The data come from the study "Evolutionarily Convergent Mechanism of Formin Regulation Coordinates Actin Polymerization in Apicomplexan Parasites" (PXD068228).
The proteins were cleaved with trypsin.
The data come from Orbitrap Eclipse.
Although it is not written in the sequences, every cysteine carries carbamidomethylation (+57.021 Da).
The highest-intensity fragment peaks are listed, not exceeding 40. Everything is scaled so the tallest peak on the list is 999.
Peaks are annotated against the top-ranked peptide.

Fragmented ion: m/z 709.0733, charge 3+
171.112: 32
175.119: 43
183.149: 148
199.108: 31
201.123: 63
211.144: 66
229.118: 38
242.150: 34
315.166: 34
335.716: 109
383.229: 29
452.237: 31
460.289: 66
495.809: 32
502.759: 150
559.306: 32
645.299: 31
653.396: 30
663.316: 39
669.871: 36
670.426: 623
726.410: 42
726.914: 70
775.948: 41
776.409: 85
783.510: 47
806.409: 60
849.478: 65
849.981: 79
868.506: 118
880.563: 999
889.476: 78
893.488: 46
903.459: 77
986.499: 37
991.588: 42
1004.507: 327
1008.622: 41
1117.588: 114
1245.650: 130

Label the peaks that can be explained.
y1 +R (175.12), y4 +TAL (460.29), y6 +PI (670.43), y6++ (335.72), y7 +L (783.51), y8 +P (880.56), y9 +Q (1008.62), b2 +TP (199.11), b6 (663.32), b8 +LL (889.48), b9 +D (1004.51), b9++ (502.76), b10 +L (1117.59), b10++ (559.31), b11 +Q (1245.65), y6-NH3 (653.40), y9-NH3 (991.59), y9-H2O++ (495.81), b6-H2O (645.30), b9-H2O (986.50), a2 (171.11), int(PL-CO) (183.15), int(LD-CO) (201.12), int(PL) (211.14), int(LD) (229.12), int(LQ) (242.15), int(PITA) (383.23)

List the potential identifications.
TPPHTELLDLQPLPITALR (99%)

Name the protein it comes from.
Activating signal cointegrator 1 complex subunit 3 family 1 ASCC3L1, putative (TGME49_223390, S8G5E6), residues 1349 to 1367.

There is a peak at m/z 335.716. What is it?
Identity of m/z 335.716: y6++ - the last 6 residues (PITALR), charge 2+.

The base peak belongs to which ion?
That's y8 at m/z 880.563, in other words the last 8 residues (PLPITALR), charge 1+.